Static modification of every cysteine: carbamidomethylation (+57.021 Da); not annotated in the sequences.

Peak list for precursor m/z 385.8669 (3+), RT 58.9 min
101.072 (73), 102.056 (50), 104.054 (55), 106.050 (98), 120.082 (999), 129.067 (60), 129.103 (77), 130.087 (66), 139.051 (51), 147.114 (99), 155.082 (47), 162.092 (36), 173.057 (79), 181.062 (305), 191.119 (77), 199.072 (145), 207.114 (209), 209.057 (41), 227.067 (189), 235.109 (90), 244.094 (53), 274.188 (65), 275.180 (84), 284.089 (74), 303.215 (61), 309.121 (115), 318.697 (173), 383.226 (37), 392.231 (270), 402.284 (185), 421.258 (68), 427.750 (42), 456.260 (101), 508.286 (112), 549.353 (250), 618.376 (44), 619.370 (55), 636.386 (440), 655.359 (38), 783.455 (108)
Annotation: 147.11 (y1); 303.22 (y2); 402.28 (y3); 549.35 (y4); 275.18 (y4++); 636.39 (y5); 318.70 (y5++); 783.46 (y6); 392.23 (y6++); 427.75 (y7++); 456.26 (y8++); 129.10 (y1-H2O); 130.09 (y1-NH3); 618.38 (y5-H2O); 383.23 (y6-H2O++); 227.07 (b2-H2O); 284.09 (b3-H2O); 102.06 (a1); 101.07 (internal GA-CO); 129.07 (internal GA); 173.06 (internal DG); 207.11 (internal FS-CO); 235.11 (internal FS); 244.09 (internal DGA); 120.08 (imm(F))
Proposed peptides:
- EDGAFSFVRK (confident, 99%)
Formula: C52H78N14O16; Calculated mass: 1154.5720 Da; Error: +5.9 ppm; Protein: Sorting nexin-17 (SNX17, Q15036); Species: Homo sapiens; Precursor neutral mass: 1154.579 Da

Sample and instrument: The sample is from Homo sapiens. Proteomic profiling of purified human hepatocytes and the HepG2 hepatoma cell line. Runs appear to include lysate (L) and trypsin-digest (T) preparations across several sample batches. Experimental condition: method: Q Exactive, LC-MS/MS. Proteins were digested with trypsin. Fragmentation technique: HCD.